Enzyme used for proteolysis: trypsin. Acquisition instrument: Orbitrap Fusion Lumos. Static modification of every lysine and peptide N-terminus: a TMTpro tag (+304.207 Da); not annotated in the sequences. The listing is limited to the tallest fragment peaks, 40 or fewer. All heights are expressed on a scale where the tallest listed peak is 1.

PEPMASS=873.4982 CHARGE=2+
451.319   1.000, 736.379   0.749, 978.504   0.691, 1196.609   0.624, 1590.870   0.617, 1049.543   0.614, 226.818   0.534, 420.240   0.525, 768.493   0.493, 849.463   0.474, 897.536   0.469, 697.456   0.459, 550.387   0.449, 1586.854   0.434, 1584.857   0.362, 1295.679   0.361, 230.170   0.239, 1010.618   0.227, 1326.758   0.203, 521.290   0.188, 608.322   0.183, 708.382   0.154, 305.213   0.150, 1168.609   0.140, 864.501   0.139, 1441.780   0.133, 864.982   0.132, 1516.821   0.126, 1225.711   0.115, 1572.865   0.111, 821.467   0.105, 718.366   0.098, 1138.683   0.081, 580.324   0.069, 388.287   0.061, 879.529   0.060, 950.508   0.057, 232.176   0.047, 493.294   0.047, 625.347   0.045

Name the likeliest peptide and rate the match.
DTSQIEAFVK [99%]

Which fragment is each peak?
  451.32 y1
  736.38 b4
  978.50 b6
  1196.61 b8
  1049.54 b7
  420.24 b1
  768.49 y4
  849.46 b5
  897.54 y5
  697.46 y3
  550.39 y2
  1295.68 b9
  1010.62 y6
  1326.76 y9
  521.29 b2
  608.32 b3
  708.38 a4
  305.21 tag ion
  1168.61 a8
  864.50 precursor-H2O++
  864.98 precursor-NH3++
  1225.71 y8
  821.47 a5
  718.37 b4-H2O
  1138.68 y7
  580.32 a3
  879.53 y5-H2O
  950.51 a6
  493.29 a2